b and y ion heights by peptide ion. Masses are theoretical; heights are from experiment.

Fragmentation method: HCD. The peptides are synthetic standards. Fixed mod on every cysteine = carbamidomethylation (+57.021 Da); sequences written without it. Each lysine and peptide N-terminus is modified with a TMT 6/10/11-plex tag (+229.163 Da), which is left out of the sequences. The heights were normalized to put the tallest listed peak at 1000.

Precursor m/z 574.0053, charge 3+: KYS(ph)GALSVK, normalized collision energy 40
294.218 (390) b1++
375.749 (300) b2++
376.276 (1000) y1+
475.344 (400) y2+
523.278 (160) b5++
562.376 (910) y3+
675.460 (340) y4+
746.497 (140) y5+
803.519 (220) y6+

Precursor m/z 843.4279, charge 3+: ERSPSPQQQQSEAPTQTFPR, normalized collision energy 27
570.304 (250) b8++
634.333 (500) b9++
698.363 (750) b10++
741.879 (500) b11++
806.400 (750) b12++
841.918 (1000) b13++
846.447 (500) y7+
917.484 (250) y8+

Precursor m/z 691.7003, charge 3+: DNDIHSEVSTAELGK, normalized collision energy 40
345.197 (40) b1+
376.276 (190) y1+
412.709 (320) b5++
433.297 (350) y2+
456.225 (240) b6++
459.240 (30) b2+
520.746 (240) b7++
546.381 (220) y3+
570.280 (60) b8++
574.267 (1000) b3+
613.796 (20) b9++
675.424 (140) y4+
687.351 (560) b4+
746.461 (110) y5+
824.410 (70) b5+
847.509 (80) y6+
911.442 (20) b6+
934.541 (100) y7+
1033.609 (30) y8+
1040.485 (20) b7+
1249.684 (10) y10+

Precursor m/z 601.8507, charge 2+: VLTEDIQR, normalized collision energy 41
175.119 (390) y1+
303.178 (70) y2+
329.239 (310) b1+
416.262 (600) y3+
442.323 (190) b2+
531.289 (120) y4+
543.370 (120) b3+
660.331 (30) y5+
672.413 (150) b4+
761.379 (110) y6+
787.440 (1000) b5+
874.463 (220) y7+
900.524 (90) b6+

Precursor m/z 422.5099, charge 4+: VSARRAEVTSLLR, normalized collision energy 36
175.119 (1000) y1+
201.147 (34) y3++
244.663 (17) y4++
267.175 (237) b5+++
288.203 (576) y2+
290.854 (51) b6+++
295.187 (17) y5++
322.208 (34) b4++
329.239 (119) b1+
333.868 (949) b7+++
366.891 (68) b8+++
400.259 (51) b5++
400.573 (136) b9+++
400.911 (102) y10+++
401.287 (424) y3+
409.243 (85) y7++
416.271 (68) b2+
424.590 (34) y11+++
429.584 (441) b10+++
435.777 (34) b6++
453.600 (34) y12+++
467.279 (186) b11+++
487.308 (34) b3+
488.319 (881) y4+
500.298 (119) b7++
504.974 (85) b12+++
522.812 (17) y9++
549.833 (17) b8++
589.367 (373) y5+
600.357 (51) b9++
600.862 (34) y10++
643.873 (153) b10++
679.897 (17) y12++
688.435 (119) y6+
700.415 (68) b11++
817.478 (17) y7+
888.515 (17) y8+

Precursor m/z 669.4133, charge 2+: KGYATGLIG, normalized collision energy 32
189.123 (120) y2+
439.779 (140) b4++
490.302 (210) b5++
518.813 (1000) b6++
575.355 (850) b7++
587.428 (20) b1+
631.897 (210) b8++
807.513 (10) b3+
878.550 (20) b4+
979.598 (10) b5+
1036.619 (40) b6+
1149.703 (40) b7+

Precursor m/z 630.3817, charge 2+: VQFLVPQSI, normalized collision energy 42
132.102 (90) y1+
219.134 (100) y2+
329.239 (250) b1+
347.193 (30) y3+
444.245 (120) y4+
457.297 (590) b2+
604.366 (1000) b3+
717.450 (800) b4+
816.518 (220) b5+

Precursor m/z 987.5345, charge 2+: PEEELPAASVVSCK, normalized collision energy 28
376.276 (200) y1+
456.266 (300) b2+
536.306 (200) y2+
585.308 (200) b3+
623.338 (400) y3+
714.351 (700) b4+
722.407 (200) y4+
827.435 (1000) b5+
908.507 (100) y6+
979.544 (300) y7+
1147.634 (700) y9+
1260.718 (100) y10+

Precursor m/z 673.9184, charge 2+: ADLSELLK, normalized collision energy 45
301.207 (190) b1+
376.276 (420) y1+
416.234 (1000) b2+
489.360 (200) y2+
529.318 (220) b3+
602.444 (130) y3+
616.350 (270) b4+
731.486 (50) y4+
745.393 (570) b5+
818.518 (80) y5+
858.477 (200) b6+
931.603 (50) y6+
971.561 (50) b7+
1046.630 (20) y7+

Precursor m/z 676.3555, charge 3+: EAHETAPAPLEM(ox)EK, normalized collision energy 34
284.158 (170) b3++
326.681 (50) y3++
348.679 (270) b4++
359.213 (80) b1+
376.276 (360) y1+
391.202 (60) y4++
399.203 (480) b5++
430.250 (110) b2+
434.722 (600) b6++
447.744 (40) y5++
483.248 (360) b7++
496.270 (1000) y6++
505.318 (270) y2+
518.767 (320) b8++
531.789 (50) y7++
567.309 (260) b3+
580.315 (150) y8++
615.834 (30) y9++
623.835 (40) b10++
652.354 (240) y3+
688.356 (30) b11++
696.351 (210) b4+
781.396 (230) y4+
797.399 (220) b5+
868.436 (390) b6+
894.480 (90) y5+
965.489 (40) b7+
991.533 (210) y6+
1036.526 (220) b8+
1062.570 (50) y7+
1159.623 (50) y8+

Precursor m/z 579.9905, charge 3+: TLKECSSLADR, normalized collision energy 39
175.119 (1000) y1+
290.146 (30) y2+
331.218 (121) b1+
361.183 (30) y3+
401.284 (91) b3++
444.302 (61) b2+
465.805 (151) b4++
545.820 (121) b5++
561.299 (61) y5+
589.336 (151) b6++
632.852 (394) b7++
647.835 (61) y9++
648.331 (91) y6+
689.394 (182) b8++
704.377 (121) y10++
724.913 (91) b9++
782.426 (515) b10++
808.362 (91) y7+
937.404 (61) y8+

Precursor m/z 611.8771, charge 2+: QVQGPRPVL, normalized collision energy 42
132.102 (20) y1+
231.170 (150) y2+
328.223 (370) y3+
358.229 (1000) b1+
448.269 (470) b6++
457.297 (610) b2+
484.324 (10) y4+
496.796 (60) b7++
546.330 (50) b8++
581.377 (120) y5+
585.356 (650) b3+
638.398 (180) y6+
642.377 (510) b4+
739.430 (100) b5+
766.457 (170) y7+
865.525 (240) y8+